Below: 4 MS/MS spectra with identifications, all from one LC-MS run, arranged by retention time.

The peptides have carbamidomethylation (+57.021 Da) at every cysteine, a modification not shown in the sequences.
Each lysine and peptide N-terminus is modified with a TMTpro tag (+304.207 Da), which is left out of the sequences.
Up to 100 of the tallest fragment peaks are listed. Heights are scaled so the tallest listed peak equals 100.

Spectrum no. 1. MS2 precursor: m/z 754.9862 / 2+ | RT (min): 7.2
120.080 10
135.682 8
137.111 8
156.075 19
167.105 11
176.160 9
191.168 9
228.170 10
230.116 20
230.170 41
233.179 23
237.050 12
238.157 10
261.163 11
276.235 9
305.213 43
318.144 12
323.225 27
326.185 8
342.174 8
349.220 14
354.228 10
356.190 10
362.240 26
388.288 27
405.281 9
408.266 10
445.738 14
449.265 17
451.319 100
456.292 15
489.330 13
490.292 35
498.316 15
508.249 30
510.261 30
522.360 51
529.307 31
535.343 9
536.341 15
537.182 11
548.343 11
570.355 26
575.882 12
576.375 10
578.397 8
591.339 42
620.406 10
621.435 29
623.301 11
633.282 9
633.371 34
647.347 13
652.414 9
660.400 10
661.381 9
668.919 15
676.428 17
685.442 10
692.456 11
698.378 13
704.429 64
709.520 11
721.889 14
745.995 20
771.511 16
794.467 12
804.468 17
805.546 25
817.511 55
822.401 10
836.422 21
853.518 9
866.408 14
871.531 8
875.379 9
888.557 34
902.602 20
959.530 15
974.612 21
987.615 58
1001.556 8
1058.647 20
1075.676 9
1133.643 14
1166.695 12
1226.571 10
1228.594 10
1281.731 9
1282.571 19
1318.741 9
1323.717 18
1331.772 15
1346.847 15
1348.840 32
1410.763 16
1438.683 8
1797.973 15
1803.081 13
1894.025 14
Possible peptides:
1) GQTLLAVAK (confident, 99%)
Fragment assignments: 451.319 is y1+ +K | 522.360 is y2+ +A | 621.435 is y3+ +V | 692.456 is y4+ +A | 805.546 is y5+ +L | 362.240 is b1+ +G | 490.292 is b2+ +Q | 591.339 is b3+ +T | 704.429 is b4+ +L | 817.511 is b5+ +L | 888.557 is b6+ +A | 987.615 is b7+ +V | 1058.647 is b8+ +A | 871.531 is b6-NH3+ | 676.428 is a4+ | 745.995 is precursor-H2O++ | 305.213 is intact tag

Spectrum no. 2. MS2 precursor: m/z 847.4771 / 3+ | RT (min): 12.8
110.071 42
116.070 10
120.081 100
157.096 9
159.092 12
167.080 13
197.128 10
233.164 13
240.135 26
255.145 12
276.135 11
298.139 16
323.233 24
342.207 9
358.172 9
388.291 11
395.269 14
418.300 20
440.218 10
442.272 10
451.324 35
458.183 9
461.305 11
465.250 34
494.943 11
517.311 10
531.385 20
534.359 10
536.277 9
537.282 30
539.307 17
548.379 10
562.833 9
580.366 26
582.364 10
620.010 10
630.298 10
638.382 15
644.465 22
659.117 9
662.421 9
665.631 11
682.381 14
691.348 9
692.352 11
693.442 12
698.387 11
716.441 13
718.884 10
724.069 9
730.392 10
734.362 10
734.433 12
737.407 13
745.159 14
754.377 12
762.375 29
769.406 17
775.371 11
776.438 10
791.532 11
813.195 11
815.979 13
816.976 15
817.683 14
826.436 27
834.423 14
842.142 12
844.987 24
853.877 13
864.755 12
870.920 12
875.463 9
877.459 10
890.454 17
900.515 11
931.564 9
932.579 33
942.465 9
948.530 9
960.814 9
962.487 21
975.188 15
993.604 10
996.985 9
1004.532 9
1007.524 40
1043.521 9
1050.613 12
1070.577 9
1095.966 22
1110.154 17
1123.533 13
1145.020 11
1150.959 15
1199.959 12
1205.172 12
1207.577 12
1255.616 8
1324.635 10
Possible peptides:
1) LLLFSDGNSQGATPAAIEK (confident, 99%)
Fragment assignments: 451.324 is y1+ +K | 580.366 is y2+ +E | 693.442 is y3+ +I | 932.579 is y6+ +PAA | 517.311 is y7++ +T | 875.463 is y15++ | 418.300 is b1+ +L | 531.385 is b2+ +L | 644.465 is b3+ +L | 791.532 is b4+ +F | 993.604 is b6+ +SD | 1050.613 is b7+ +G | 737.407 is y12-NH3++ | 240.135 is int. PAA | 358.172 is int. QGAT | 120.081 is imm(F)

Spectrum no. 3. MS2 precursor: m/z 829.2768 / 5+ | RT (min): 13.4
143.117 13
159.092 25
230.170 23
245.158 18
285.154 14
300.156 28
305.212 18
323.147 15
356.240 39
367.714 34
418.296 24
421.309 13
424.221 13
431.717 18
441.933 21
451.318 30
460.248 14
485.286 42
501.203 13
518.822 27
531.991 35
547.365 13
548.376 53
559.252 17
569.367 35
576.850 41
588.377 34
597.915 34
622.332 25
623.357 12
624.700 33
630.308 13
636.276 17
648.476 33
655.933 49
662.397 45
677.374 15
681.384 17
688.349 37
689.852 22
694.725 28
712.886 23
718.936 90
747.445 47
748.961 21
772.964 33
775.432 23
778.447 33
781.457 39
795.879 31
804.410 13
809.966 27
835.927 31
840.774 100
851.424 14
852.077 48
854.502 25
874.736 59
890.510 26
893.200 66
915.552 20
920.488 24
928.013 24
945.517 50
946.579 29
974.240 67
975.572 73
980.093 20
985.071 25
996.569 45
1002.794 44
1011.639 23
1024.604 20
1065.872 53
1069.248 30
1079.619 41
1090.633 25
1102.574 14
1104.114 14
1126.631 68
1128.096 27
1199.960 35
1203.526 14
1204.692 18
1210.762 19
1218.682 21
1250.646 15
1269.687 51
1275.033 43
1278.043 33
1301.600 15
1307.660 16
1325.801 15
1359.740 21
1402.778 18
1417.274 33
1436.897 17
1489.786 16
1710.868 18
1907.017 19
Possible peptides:
1) KGTELWLGVDALGLNIYEHDDKLTPK (fairly confident, 90%)
Fragment assignments: 451.318 is y1+ +K | 548.376 is y2+ +P | 597.915 is y5++ +KLT | 781.457 is y8++ +HDD | 569.367 is b5++ | 662.397 is b6++ +W | 1436.897 is b7+ +L | 718.936 is b7++ | 747.445 is b8++ +G | 854.502 is b10++ +VD | 946.579 is b12++ +AL | 1359.740 is b19++ | 1417.274 is b20++ +D | 772.964 is y8-NH3++ | 1079.619 is b15-H2O++ | 285.154 is int. GLN | 300.156 is int. DAL | 159.092 is imm(W)

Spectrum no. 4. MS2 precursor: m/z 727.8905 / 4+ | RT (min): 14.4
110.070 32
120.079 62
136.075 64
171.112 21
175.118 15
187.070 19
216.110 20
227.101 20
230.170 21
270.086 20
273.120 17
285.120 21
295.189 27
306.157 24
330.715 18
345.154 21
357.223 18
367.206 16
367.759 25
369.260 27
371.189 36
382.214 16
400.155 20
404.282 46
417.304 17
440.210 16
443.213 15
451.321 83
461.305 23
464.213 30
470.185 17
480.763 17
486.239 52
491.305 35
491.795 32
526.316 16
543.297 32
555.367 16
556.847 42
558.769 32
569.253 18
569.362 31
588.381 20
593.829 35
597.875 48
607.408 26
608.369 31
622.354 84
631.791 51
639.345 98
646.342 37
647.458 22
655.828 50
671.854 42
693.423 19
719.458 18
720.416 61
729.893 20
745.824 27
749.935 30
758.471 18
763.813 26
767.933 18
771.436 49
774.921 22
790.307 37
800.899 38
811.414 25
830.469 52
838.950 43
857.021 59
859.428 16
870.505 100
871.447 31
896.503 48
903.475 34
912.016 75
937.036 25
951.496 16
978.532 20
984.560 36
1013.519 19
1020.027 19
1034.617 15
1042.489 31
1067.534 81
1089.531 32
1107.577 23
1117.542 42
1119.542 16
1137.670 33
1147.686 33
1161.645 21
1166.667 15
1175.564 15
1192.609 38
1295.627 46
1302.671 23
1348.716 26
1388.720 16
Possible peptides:
1) VGFYVNTFQSIAGLEENFHK (confident, 99%)
Fragment assignments: 451.321 is y1+ +K | 588.381 is y2+ +H | 978.532 is y5+ +ENF | 1107.577 is y6+ +E | 639.345 is y8++ +GL | 1348.716 is y9+ +A | 774.921 is y11++ +SI | 838.950 is y12++ +Q | 1020.027 is y15++ +NTF | 404.282 is b1+ +V | 461.305 is b2+ +G | 608.369 is b3+ +F | 771.436 is b4+ +Y | 870.505 is b5+ +V | 480.763 is y5-H2O++ | 903.475 is y13-H2O++ | 464.213 is int. TFQS | 110.070 is imm(H) | 120.079 is imm(F) | 136.075 is imm(Y)

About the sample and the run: Material from Homo sapiens was analysed. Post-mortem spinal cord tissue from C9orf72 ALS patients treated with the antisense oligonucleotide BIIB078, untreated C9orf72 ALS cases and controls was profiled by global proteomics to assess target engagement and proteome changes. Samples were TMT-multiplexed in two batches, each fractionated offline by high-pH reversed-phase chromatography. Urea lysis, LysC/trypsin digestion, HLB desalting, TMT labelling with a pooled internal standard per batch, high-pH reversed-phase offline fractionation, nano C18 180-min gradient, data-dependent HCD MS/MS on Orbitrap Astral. Conditions of this sample: run type: fraction series; material: spinal cord tissue; extract: high-pH reversed-phase peptide fraction; fraction: 24. Enzymatic digestion was performed using trypsin. Note that the data were acquired on Orbitrap Astral with HCD fragmentation.